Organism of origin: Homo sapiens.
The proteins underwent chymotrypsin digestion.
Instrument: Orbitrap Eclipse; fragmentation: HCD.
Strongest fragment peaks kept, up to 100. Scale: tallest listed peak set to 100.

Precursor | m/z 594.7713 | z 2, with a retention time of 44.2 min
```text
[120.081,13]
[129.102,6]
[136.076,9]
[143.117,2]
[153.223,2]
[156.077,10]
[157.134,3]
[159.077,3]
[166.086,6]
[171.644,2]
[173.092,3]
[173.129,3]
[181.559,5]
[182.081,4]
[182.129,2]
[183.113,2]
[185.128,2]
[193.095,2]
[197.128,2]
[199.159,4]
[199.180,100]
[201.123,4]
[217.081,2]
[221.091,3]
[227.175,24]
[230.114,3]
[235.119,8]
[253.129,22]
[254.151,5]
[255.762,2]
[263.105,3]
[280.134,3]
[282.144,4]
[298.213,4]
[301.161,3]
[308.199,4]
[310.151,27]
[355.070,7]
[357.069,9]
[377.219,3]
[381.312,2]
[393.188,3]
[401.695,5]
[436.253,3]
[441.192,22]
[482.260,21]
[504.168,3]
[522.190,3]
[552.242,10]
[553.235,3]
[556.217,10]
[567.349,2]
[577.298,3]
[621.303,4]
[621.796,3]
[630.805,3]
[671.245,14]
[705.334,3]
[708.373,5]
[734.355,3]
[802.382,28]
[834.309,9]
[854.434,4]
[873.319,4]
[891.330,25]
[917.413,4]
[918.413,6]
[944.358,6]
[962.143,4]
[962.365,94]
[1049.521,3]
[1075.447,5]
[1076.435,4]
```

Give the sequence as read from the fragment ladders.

Taking the precursor at m/z 594.7713 with its charge of 2+, we get a neutral mass of 1187.528 Da.

The y series is read from the C-terminus and starts from water plus a proton (19.018):
y1 156.077: +137.059 = H
y2 253.129: +97.052 = P
y3 310.151: +57.022 = G
y4 441.192: +131.041 = M
y5 556.217: +115.025 = D
y6 671.245: +115.028 = D
y7 834.309: +163.064 = Y
y8 891.330: +57.021 = G
y9 962.365: +71.035 = A
y10 1075.447: +113.082 = L/I
MH+ minus the last y ion: 113.09 = L/I

b fragments, read from the N-terminus, starting with one proton (1.007):
b2 227.175: +226.168 = a gap consistent with L/I + L/I
b3 298.213: +71.038 = A

Spectrum assigned to LIAGYDDMGPH (calc. 1187.528 Da). The ladders do not distinguish L from I.

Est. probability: 99%
Peak annotations:
- 156.077: y1
- 253.129: y2
- 310.151: y3
- 441.192: y4
- 556.217: y5
- 671.245: y6
- 834.309: y7
- 891.330: y8
- 962.365: y9
- 1075.447: y10
- 227.175: b2
- 298.213: b3
- 235.119: y2-18
- 873.319: y8-18
- 944.358: y9-18
- 199.180: a2
- 157.134: IA-28 internal
- 185.128: IA internal
- 193.095: GY-28 internal
- 221.091: GY internal
- 136.076: immonium Y